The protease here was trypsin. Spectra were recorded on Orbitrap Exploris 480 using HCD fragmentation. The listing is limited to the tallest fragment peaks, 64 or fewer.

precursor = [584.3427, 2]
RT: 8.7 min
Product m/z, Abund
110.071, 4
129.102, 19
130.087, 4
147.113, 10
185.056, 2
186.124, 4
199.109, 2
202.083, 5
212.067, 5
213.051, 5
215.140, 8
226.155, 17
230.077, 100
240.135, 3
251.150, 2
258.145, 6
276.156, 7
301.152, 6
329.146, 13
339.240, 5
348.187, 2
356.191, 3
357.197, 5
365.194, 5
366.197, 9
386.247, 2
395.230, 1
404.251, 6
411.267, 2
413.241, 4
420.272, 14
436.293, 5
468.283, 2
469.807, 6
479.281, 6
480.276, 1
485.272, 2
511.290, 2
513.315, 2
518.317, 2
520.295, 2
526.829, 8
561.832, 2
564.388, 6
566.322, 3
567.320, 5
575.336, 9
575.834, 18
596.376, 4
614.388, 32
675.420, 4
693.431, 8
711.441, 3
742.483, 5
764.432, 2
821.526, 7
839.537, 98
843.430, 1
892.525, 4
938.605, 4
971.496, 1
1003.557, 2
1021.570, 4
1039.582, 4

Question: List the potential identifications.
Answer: DNVPKPIKEK
Estimated confidence: 99%

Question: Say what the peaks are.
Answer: b2 = 230.077, y7 = 839.537, y5 = 614.388, y1-18 = 129.102, p-17(2+) = 575.834, PK internal = 226.155, y7(2+) = 420.272, b3 = 329.146, y1 = 147.113, p-18(2+) = 575.336, y9(2+) = 526.829, PKPIKE internal = 693.431, y2 = 276.156, y7-18 = 821.526, y2-18 = 258.145, PKPIK internal = 564.388, y8(2+) = 469.807, a3 = 301.152, y3 = 404.251, KPI internal = 339.240, b2-18 = 212.067, PKPI internal = 436.293, a2 = 202.083, y6 = 742.483, b2-17 = 213.051, b9 = 1021.570, y1-17 = 130.087, b8 = 892.525, y5-18 = 596.376, y8 = 938.605, b9-18 = 1003.557, PIKE internal = 468.283, b7 = 764.432, y9-17(2+) = 518.317, b9(2+) = 511.290, y7-18(2+) = 411.267

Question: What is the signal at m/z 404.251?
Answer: It is y3 at m/z 404.251: the last 3 residues (KEK), charge 1+.

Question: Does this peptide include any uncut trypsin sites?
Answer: The peptide has 1, after K8.

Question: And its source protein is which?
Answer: Large ribosomal subunit protein bL12 (rplL, A0A1M4YWK0, Desulfofundulus australicus), residues 96 to 105; the same sequence is also encoded elsewhere (other genes: 1).